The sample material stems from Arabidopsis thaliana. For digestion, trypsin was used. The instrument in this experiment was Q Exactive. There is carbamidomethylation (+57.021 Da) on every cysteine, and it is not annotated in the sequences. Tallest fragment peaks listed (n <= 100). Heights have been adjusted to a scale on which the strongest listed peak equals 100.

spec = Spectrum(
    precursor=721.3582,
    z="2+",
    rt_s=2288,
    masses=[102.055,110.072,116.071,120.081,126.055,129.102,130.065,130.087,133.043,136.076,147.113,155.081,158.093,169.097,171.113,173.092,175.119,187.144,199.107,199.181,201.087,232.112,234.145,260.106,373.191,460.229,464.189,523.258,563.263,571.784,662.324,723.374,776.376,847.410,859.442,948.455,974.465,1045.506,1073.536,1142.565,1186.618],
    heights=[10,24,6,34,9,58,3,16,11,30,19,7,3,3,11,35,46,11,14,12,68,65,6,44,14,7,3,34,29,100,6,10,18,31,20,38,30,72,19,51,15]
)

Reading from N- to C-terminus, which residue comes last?
Arginine, symbol R.

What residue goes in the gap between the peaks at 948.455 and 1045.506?
It works out to 97.051, which fits proline (P) (residue mass 97.053).

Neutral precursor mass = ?
1440.702 Da, the result of (m/z minus 1.00728) times 2.

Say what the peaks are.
[(175.119, "y1"), (464.189, "y3"), (563.263, "y4"), (662.324, "y5"), (776.376, "y6"), (847.410, "y7"), (948.455, "y8"), (1045.506, "y9"), (523.258, "y9^2"), (1142.565, "y10"), (571.784, "y10^2"), (201.087, "b2"), (158.093, "y1-17"), (173.092, "a2"), (171.113, "internal PT-28"), (199.107, "internal PT"), (232.112, "internal VC-28"), (260.106, "internal VC"), (102.055, "imm E"), (133.043, "imm C(cam)")]

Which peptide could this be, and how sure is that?
1. AEVPPTANVVCER (very high, 99%)

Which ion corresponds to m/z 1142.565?
The ion y10 accounts for m/z 1142.565: the last 10 residues (PPTANVVCER), charge 1+.

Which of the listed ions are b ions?
b2.

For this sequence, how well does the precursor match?
Theoretical m/z 721.3588; mass error -0.9 ppm.